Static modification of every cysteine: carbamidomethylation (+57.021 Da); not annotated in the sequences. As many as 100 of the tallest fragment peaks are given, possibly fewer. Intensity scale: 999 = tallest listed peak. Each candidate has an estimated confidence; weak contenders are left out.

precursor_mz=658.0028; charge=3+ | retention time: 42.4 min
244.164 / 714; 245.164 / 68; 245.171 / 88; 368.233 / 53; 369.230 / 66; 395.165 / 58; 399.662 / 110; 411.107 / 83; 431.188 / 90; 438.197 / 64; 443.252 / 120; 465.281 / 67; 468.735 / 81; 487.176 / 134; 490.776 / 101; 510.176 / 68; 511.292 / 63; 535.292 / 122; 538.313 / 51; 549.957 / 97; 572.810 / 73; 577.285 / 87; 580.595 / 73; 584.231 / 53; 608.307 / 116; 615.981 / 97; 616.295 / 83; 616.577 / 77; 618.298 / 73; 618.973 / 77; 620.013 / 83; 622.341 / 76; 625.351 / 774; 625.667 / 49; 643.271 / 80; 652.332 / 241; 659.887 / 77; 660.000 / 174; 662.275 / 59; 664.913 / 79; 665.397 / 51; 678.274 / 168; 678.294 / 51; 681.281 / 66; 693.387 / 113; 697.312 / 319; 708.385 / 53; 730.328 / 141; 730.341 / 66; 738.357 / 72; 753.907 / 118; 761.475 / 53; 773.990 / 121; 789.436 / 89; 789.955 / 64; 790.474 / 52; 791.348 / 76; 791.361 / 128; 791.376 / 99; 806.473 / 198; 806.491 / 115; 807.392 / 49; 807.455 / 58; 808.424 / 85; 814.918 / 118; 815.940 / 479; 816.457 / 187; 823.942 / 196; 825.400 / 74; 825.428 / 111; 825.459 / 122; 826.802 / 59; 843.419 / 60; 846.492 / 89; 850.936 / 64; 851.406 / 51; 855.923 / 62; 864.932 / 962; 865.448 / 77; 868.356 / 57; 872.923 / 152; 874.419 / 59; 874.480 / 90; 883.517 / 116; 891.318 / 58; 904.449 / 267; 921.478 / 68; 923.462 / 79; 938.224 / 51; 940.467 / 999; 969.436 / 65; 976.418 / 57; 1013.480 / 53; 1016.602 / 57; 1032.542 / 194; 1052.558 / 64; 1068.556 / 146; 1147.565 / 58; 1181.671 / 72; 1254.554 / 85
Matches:
  KVS(ph)APDILKPLNQEDPK - 99%
Modifications: phosphorylation on S3; Formula: C84H143N22O30P; Precursor error: -10.8 ppm; Explained intensity: 54%; Protein's organism: Homo sapiens
Explained peaks: 244.16 [y2]; 368.23 [b4-H3PO4]; 395.17 [b3]; 465.28 [b5-H3PO4]; 487.18 [int NQED]; 616.30 [y5]; 625.35 [prec-H3PO4+++]; 652.33 [prec-NH3+++]; 678.29 [b6]; 693.39 [b7-H3PO4]; 697.31 [int PLNQED]; 730.34 [y6]; 753.91 [y13++]; 789.44 [y14++]; 791.38 [b7]; 806.47 [b8-H3PO4]; 815.94 [b15-H3PO4++]; 823.94 [y15-H3PO4++]; 825.40 [y7-H2O]; 843.42 [y7]; 855.92 [b15-H2O++]; 864.93 [b15++]; 872.92 [y15++]; 904.45 [b8]; 923.46 [y8-NH3]; 940.47 [y8]; 1032.54 [b9]; 1068.56 [y9]; 1181.67 [y10]

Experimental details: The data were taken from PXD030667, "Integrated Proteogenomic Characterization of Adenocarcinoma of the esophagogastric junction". The sample was obtained from Homo sapiens. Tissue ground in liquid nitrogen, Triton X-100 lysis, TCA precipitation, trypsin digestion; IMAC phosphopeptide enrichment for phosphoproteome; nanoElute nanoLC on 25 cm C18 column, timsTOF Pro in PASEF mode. The proteins had been digested by trypsin.